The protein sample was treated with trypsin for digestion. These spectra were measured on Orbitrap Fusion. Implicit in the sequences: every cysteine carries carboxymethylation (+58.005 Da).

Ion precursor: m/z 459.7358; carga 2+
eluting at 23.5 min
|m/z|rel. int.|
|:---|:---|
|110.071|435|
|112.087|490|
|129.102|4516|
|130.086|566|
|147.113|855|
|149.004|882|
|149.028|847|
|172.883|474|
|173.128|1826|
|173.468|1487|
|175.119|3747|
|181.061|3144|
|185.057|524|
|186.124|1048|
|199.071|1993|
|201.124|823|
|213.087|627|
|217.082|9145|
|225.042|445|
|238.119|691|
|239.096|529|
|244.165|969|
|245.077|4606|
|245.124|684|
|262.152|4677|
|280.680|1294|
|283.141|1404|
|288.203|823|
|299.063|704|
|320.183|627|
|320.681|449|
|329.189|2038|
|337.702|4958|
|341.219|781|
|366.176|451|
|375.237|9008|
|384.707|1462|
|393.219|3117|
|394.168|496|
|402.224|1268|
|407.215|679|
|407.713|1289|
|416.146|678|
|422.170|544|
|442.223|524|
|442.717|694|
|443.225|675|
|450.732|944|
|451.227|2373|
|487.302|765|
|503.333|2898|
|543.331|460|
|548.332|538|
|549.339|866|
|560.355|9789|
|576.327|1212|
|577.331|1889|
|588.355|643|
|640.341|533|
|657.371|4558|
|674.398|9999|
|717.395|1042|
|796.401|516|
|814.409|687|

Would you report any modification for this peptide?
No, nothing to report.

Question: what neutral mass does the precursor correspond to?
First m/z − 1.00728, then × 2: 917.457 Da.

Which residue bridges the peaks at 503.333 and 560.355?
The peaks are 57.022 apart, matching glycine (G) with residue mass 57.021.

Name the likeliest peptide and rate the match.
DENGKISR
ID confidence: 99%

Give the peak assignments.
y1: 175.119
y2: 262.152
y3: 375.237
y4: 503.333
y5: 560.355
y5²⁺: 280.680
y6: 674.398
y6²⁺: 337.702
y7²⁺: 402.224
b2: 245.077
b4: 416.146
y2-NH3: 245.124
y5-NH3: 543.331
y6-NH3: 657.371
y6-NH3²⁺: 329.189
y7-H2O²⁺: 393.219
a2: 217.082
parent-H2O²⁺: 450.732
parent-NH3²⁺: 451.227
int. IS-CO: 173.128
int. GK: 186.124
int. IS: 201.124
immonium R-NH3: 112.087

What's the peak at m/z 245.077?
Identity of m/z 245.077: b2 - the first 2 residues (DE), charge 1+.

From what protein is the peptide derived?
Ubiquitin-ribosomal protein eS31 fusion protein (RPS27A, P62979), residues 109 to 116.

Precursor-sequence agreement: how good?
m/z calculated: 459.7356. Resulting error: +0.4 ppm.

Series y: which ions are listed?
y1, y2, y3, y4, y5, y6 and y7.